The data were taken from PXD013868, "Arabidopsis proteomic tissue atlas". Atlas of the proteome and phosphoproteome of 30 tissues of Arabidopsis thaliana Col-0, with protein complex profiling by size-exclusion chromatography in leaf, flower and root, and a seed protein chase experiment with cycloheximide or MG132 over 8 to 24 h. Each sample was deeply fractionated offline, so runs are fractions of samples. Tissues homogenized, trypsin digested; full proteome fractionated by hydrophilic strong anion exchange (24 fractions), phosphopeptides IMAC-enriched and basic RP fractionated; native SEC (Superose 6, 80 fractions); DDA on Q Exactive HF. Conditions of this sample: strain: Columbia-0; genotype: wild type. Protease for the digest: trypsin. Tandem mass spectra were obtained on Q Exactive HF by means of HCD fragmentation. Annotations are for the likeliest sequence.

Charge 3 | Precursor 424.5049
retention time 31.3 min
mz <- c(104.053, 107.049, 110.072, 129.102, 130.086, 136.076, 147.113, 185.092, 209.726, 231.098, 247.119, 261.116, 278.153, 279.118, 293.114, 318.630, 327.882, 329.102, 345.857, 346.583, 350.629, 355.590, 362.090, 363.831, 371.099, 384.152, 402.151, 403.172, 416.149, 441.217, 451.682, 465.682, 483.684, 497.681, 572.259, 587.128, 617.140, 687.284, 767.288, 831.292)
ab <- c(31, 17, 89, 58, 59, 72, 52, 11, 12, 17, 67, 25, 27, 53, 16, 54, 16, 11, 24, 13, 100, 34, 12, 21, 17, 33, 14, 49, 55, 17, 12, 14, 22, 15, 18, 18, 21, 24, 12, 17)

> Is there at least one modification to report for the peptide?
Yes, the following: oxidation on M2.

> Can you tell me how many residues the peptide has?
9 residues.

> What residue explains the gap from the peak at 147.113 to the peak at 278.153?
Taking the difference yields 131.040, in agreement with methionine (M), residue mass 131.040.

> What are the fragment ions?
147.11 -> y1 +K; 278.15 -> y2 +M; 441.22 -> y3 +Y; 572.26 -> y4 +M; 687.28 -> y5 +D; 293.11 -> b4 2+; 350.63 -> b5 2+ +D; 831.29 -> b6 +M; 416.15 -> b6 2+; 497.68 -> b7 2+ +Y; 129.10 -> y1-H2O; 130.09 -> y1-NH3; 767.29 -> b6-CH4SO; 403.17 -> precursor-CH4SO 3+; 104.05 -> Imm-M; 110.07 -> Imm-H; 136.08 -> Imm-Y

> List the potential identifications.
* HM(ox)YHDMYMK 99%

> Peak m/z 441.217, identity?
The identity of the m/z 441.217 peak is y3: the last 3 residues (YMK), charge 1+.

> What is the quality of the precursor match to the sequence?
Referenced to the computed m/z of 424.5051, the error is -0.4 ppm.

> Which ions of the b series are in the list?
b4, b5, b6 and b7.

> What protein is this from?
Large ribosomal subunit protein eL19z (RPL19B, Q9LUQ6), residues 118 to 126; number of other genes with the same peptide: 3.